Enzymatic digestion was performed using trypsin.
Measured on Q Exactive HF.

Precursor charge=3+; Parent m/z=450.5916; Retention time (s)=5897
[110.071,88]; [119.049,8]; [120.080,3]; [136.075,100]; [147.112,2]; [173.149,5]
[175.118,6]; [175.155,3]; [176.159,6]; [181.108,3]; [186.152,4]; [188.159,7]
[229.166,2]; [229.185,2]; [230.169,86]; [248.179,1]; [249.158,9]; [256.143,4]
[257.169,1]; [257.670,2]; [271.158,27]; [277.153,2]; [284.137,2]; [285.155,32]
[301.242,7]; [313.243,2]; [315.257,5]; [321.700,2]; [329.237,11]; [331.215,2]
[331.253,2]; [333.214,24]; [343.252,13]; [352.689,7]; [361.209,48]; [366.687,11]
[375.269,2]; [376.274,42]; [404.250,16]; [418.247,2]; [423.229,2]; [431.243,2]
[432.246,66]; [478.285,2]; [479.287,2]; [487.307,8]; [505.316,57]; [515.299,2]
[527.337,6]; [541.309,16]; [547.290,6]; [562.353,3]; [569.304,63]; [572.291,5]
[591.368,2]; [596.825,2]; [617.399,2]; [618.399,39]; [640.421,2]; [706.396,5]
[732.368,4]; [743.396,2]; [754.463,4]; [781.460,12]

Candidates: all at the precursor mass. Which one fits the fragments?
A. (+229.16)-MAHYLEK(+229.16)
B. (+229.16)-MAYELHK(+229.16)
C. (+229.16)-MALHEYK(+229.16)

A, peptide (+229.16)-MAHYLEK(+229.16).

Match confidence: 99%
Labelled peaks: 110.071 Imm-H, 136.075 Imm-Y, 230.169 cleaved tag, 249.158 int. YL-CO, 277.153 int. YL, 285.155 b3 2+, 333.214 a1, 361.209 b1, 366.687 b4 2+, 376.274 y1, 404.250 a2, 423.229 b5 2+, 432.246 b2, 487.307 y2-H2O, 505.316 y2, 541.309 a3, 569.304 b3, 618.399 y3, 732.368 b4, 781.460 y4